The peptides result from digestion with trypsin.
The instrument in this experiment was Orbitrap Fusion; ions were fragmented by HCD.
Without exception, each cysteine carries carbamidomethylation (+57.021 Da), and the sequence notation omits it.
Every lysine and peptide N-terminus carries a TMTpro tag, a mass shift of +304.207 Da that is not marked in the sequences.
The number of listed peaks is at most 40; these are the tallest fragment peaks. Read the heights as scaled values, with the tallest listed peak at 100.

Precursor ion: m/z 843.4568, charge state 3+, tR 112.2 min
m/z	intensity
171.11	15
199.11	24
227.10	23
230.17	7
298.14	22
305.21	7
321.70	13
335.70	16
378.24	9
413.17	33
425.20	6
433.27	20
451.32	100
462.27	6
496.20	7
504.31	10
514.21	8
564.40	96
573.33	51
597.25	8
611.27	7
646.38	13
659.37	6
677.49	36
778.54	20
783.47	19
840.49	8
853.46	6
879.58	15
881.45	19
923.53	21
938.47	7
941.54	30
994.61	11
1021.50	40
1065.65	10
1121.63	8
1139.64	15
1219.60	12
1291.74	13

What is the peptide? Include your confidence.
1. QAS(ph)PLGTPTPEADTTLLK (0.99)

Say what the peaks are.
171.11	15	LG internal
199.11	24	TP internal
227.10	23	PE internal
230.17	7	n/a
298.14	22	PEA internal
305.21	7	intact tag
321.70	13	n/a
335.70	16	n/a
378.24	9	n/a
413.17	33	PEAD internal
425.20	6	PTPE internal
433.27	20	b1
451.32	100	y1
462.27	6	n/a
496.20	7	n/a
504.31	10	b2
514.21	8	PEADT internal
564.40	96	y2
573.33	51	b3-H3PO4
597.25	8	n/a
611.27	7	PTPEAD internal
646.38	13	y9++
659.37	6	n/a
677.49	36	y3
778.54	20	y4
783.47	19	b5-H3PO4
840.49	8	b6-H3PO4
853.46	6	a5
879.58	15	y5
881.45	19	b5
923.53	21	n/a
938.47	7	b6
941.54	30	b7-H3PO4
994.61	11	y6
1021.50	40	b7-H2O
1065.65	10	y7
1121.63	8	n/a
1139.64	15	b9-H3PO4
1219.60	12	b9-H2O
1291.74	13	y9

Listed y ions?
y1, y2, y3, y4, y5, y6, y7 and y9.

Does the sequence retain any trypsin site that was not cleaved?
Count: 0.